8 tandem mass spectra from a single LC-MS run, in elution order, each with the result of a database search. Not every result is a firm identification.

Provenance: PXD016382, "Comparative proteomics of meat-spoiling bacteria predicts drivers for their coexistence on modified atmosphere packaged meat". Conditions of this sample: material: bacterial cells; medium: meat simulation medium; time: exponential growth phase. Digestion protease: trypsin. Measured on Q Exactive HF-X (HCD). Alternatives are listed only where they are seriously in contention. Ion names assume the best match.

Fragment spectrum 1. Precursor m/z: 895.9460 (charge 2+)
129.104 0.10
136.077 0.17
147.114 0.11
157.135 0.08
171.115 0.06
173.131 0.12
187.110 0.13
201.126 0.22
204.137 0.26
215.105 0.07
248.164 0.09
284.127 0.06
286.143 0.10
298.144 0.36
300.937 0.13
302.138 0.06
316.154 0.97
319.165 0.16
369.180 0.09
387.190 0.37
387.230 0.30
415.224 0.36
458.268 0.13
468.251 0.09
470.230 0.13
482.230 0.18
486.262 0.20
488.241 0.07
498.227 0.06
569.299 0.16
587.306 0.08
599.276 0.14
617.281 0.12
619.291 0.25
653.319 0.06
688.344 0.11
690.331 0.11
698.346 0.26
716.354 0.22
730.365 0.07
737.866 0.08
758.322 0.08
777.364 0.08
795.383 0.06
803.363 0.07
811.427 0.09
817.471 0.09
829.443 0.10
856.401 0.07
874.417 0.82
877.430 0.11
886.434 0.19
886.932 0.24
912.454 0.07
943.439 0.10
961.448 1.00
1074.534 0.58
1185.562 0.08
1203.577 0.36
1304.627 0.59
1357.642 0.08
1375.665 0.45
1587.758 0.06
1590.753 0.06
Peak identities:
147.114  y1 +K
204.137  y2 +G
319.165  y3 +D
482.230  y4 +Y
619.291  y5 +H
690.331  y6 +A
777.364  y7 +S
874.417  y8 +P
961.448  y9 +S
1074.534  y10 +I
1203.577  y11 +E
1304.627  y12 +T
1375.665  y13 +A
737.866  y14²⁺ +V
795.383  y15²⁺ +D
201.126  b2 +VT
316.154  b3 +D
415.224  b4 +V
486.262  b5 +A
587.306  b6 +T
716.354  b7 +E
829.443  b8 +I
129.104  y1-H2O
187.110  y2-NH3
302.138  y3-NH3
856.401  y8-H2O
943.439  y9-H2O
1185.562  y11-H2O
298.144  b3-H2O
468.251  b5-H2O
569.299  b6-H2O
698.346  b7-H2O
811.427  b8-H2O
173.131  a2
387.230  a4
458.268  a5
886.434  parent-H2O²⁺
886.932  parent-NH3²⁺
171.115  int VA
215.105  int DV
286.143  int DVA
387.190  int TDVA
136.077  Y immonium
First choice: VTDVATEISPSAHYDGK picked at isotope +1
ID confidence: 0.99
Could also be: none
Elemental formula: C77H120N20O29
Calculated mass: 1788.8530 Da
Taxon: Leuconostoc gasicomitatum

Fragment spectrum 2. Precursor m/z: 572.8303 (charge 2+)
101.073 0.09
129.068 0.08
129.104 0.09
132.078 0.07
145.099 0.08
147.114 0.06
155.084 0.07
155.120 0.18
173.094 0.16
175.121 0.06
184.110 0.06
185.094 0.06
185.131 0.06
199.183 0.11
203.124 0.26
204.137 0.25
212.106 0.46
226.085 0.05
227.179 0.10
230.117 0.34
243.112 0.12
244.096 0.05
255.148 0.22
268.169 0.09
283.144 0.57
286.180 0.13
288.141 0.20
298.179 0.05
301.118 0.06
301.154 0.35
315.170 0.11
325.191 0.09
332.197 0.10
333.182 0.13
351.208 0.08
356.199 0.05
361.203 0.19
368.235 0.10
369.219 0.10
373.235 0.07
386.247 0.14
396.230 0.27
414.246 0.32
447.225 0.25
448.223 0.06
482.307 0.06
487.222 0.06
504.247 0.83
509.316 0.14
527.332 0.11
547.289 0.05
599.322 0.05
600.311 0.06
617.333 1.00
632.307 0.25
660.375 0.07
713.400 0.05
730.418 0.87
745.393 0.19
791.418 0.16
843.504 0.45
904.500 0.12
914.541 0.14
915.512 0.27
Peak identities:
147.114  y1 +K
204.137  y2 +G
333.182  y3 +E
447.225  y4 +N
504.247  y5 +G
617.333  y6 +I
730.418  y7 +I
843.504  y8 +L
914.541  y9 +A
129.068  b2 +GA
230.117  b3 +T
301.154  b4 +A
129.104  y1-H2O
315.170  y3-H2O
487.222  y5-NH3
599.322  y6-H2O
600.311  y6-NH3
212.106  b3-H2O
283.144  b4-H2O
396.230  b5-H2O
509.316  b6-H2O
101.073  a2
145.099  int AT-CO
155.084  int AT-H2O
173.094  int AT
185.131  int AL
199.183  int LI-CO
226.085  int NE-H2O
227.179  int LI
244.096  int NE
268.169  int TAL-H2O
286.180  int TAL
301.118  int GNE
First choice: GATALIIGNEGK picked at isotope +1
ID confidence: 0.99
Could also be: none
Elemental formula: C49H86N14O17
Calculated mass: 1142.6295 Da

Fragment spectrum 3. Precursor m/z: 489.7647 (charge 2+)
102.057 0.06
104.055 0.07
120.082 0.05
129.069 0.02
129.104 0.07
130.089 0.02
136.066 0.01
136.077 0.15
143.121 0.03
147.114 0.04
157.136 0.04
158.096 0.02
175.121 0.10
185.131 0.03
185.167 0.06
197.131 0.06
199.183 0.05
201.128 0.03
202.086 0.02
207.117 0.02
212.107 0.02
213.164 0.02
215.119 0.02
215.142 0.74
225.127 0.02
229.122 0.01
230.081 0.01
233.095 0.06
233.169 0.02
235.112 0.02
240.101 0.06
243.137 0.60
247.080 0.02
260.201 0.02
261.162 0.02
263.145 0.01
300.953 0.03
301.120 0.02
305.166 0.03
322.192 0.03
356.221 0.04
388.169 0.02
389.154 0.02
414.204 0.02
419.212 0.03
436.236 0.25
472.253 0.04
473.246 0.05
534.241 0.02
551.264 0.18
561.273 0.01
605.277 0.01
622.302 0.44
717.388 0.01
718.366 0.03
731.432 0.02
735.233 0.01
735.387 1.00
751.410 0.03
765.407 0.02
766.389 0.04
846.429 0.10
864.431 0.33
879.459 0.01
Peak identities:
175.121  y1 +R
322.192  y2 +F
436.236  y3 +N
551.264  y4 +D
622.302  y5 +A
735.387  y6 +L
864.431  y7 +E
243.137  b2 +IE
356.221  b3 +L
158.096  y1-NH3
305.166  y2-NH3
419.212  y3-NH3
534.241  y4-NH3
605.277  y5-NH3
718.366  y6-NH3
225.127  b2-H2O
215.142  a2
157.136  int LA-CO
185.131  int LA
202.086  int DN-CO
230.081  int DN
301.120  int ADN
414.204  int LADN
102.057  E immonium
120.082  F immonium
First choice: IELADNFR picked at isotope +1
ID confidence: 0.99
Could also be: none
Elemental formula: C43H68N12O14
Calculated mass: 976.4978 Da

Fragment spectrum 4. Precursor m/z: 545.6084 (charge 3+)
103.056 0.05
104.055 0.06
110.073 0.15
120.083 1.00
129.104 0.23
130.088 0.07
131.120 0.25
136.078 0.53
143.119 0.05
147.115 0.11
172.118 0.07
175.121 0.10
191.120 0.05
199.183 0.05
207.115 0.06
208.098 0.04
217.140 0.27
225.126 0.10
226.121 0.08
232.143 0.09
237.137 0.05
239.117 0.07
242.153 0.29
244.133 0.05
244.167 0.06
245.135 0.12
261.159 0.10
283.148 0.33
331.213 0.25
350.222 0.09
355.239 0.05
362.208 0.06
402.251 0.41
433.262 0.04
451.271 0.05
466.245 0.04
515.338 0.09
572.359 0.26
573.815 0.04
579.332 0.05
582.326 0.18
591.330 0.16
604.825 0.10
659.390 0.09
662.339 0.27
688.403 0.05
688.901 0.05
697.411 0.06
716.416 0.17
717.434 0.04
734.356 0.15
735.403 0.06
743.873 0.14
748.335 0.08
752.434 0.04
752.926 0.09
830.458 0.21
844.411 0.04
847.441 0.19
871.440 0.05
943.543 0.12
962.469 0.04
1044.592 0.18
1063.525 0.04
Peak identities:
147.115  y1 +K
261.159  y2 +N
362.208  y3 +T
604.825  y10²⁺
662.339  y11²⁺ +D
743.873  y12²⁺ +Y
129.104  y1-H2O
130.088  y1-NH3
244.133  y2-NH3
283.148  a2
120.083  F immonium
136.078  Y immonium
First choice: FYDFDRVDLTTNK picked at isotope +1
ID confidence: 0.95
Could also be: none
Elemental formula: C74H108N18O24
Calculated mass: 1632.7784 Da

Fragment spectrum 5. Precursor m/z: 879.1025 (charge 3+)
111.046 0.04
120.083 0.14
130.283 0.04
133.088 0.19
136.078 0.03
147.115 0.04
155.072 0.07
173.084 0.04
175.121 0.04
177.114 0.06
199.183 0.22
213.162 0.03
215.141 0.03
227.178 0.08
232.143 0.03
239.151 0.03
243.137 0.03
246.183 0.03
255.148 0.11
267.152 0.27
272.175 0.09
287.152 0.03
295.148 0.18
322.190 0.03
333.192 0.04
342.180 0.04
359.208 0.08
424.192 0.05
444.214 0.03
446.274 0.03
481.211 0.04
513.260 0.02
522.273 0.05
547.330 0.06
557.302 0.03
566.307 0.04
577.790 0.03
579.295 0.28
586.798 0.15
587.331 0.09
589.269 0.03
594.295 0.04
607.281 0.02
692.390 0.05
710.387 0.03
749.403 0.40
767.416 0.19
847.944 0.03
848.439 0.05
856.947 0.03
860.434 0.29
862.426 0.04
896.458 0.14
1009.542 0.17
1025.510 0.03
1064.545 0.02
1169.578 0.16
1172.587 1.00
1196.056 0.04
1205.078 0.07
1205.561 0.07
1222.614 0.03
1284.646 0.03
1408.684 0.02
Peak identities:
175.121  y1 +R
232.143  y2 +G
333.192  y3 +T
446.274  y4 +L
547.330  y5 +T
710.387  y6 +Y
767.416  y7 +G
896.458  y8 +E
1009.542  y9 +L
1284.646  y11 +GW[Dioxidation]
1205.078  y21²⁺
227.178  b2 +II
557.302  b5 +DSQ
1222.614  b11
1408.684  b13 +EG
692.390  y6-H2O
749.403  y7-H2O
1196.056  y21-H2O²⁺
199.183  a2
444.214  int IDSQ
136.078  Y immonium
First choice: IIDSQLSEHQAEGW[Dioxidation]LEGYTLTGR
ID confidence: 0.90
Could also be: none
Elemental formula: C114H175N31O41
Calculated mass: 2634.2562 Da

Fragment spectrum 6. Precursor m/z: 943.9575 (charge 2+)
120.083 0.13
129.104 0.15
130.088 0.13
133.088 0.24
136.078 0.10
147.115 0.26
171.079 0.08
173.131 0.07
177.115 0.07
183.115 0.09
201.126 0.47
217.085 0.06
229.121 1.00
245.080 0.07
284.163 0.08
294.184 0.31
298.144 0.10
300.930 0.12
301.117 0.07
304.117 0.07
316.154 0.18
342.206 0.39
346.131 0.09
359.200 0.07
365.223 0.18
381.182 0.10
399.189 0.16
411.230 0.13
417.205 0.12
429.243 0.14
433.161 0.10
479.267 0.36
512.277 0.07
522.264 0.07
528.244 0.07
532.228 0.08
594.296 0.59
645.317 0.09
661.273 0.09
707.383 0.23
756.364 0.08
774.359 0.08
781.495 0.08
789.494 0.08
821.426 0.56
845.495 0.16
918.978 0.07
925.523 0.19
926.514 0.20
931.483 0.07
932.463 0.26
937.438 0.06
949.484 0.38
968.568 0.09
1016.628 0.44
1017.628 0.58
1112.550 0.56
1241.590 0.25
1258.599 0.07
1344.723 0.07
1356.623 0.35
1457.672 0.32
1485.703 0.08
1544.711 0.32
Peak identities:
147.115  y1 +K
294.184  y2 +F
365.223  y3 +A
479.267  y4 +N
594.296  y5 +D
707.383  y6 +I
821.426  y7 +N
949.484  y8 +Q
1112.550  y9 +Y
1241.590  y10 +E
1356.623  y11 +D
1457.672  y12 +T
1544.711  y13 +S
229.121  b2 +ID
342.206  b3 +L
429.243  b4 +S
645.317  b6 +TD
774.359  b7 +E
129.104  y1-H2O
130.088  y1-NH3
931.483  y8-H2O
932.463  y8-NH3
411.230  b4-H2O
512.277  b5-H2O
201.126  a2
217.085  int TD
245.080  int DE
298.144  int DLS-H2O
301.117  int DNA
304.117  int STD
316.154  int DLS
346.131  int TDE
417.205  int DLST
433.161  int STDE
120.083  F immonium
136.078  Y immonium
First choice: IDLSTDEYQNIDNAFK picked at isotope +1
ID confidence: 0.99
Could also be: none
Elemental formula: C82H124N20O31
Calculated mass: 1884.8741 Da

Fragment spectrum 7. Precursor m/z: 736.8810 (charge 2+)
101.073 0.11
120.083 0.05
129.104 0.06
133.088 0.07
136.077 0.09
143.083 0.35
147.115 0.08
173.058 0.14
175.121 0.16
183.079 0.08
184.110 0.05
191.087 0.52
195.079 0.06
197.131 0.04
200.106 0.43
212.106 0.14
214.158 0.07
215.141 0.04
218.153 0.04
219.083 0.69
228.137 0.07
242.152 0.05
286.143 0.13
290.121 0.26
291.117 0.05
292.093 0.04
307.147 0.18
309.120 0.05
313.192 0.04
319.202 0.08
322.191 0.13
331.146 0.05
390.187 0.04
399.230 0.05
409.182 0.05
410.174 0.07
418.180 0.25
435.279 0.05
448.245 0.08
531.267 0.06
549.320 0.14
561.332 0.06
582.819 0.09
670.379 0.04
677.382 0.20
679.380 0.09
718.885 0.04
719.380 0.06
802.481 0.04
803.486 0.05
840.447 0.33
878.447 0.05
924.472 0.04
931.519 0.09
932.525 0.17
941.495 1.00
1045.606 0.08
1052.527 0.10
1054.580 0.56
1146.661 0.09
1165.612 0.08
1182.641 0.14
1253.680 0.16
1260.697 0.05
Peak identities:
175.121  y1 +R
322.191  y2 +F
435.279  y3 +L
549.320  y4 +N
677.382  y5 +Q
840.447  y6 +Y
941.495  y7 +T
1054.580  y8 +I
1182.641  y9 +Q
1253.680  y10 +A
219.083  b2 +SM
290.121  b3 +A
418.180  b4 +Q
531.267  b5 +I
924.472  y7-NH3
1165.612  y9-NH3
582.819  y9-H2O²⁺
191.087  a2
390.187  a4
197.131  int IT-H2O
200.106  int AQ
214.158  int QI-CO
215.141  int IT
228.137  int NL
242.152  int QI
313.192  int AQI
331.146  int MAQ
101.073  Q immonium
120.083  F immonium
136.077  Y immonium
First choice: SMAQITYQNLFR picked at isotope +1
ID confidence: 0.99
Could also be: none
Elemental formula: C65H102N18O19S
Calculated mass: 1470.7289 Da

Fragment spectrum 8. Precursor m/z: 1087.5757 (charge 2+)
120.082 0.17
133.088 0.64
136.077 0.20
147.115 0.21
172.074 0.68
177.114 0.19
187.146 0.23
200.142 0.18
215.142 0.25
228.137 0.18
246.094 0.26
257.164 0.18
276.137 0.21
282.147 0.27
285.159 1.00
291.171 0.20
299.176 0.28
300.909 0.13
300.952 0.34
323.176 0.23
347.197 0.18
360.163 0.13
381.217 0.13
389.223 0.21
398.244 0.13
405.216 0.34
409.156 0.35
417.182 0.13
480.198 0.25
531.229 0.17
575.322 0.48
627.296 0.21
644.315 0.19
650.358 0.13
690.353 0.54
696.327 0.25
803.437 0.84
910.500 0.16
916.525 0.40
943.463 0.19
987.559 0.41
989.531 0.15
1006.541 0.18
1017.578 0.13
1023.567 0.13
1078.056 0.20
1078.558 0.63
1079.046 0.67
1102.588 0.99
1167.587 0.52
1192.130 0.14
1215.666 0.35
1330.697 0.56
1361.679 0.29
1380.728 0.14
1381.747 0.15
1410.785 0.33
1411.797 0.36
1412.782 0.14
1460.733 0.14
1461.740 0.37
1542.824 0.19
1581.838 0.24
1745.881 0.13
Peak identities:
147.115  y1 +K
650.358  y6
910.500  y8 +FI
1380.728  y12
246.094  b2 +NM
409.156  b3 +Y
480.198  b4 +A
1078.056  parent-H2O²⁺
1078.558  parent-NH3²⁺
120.082  F immonium
136.077  Y immonium
First choice: NMYAITVNDQIFIFDAGLK picked at isotope +1
ID confidence: 0.50
Could also be: something else, probability 0.50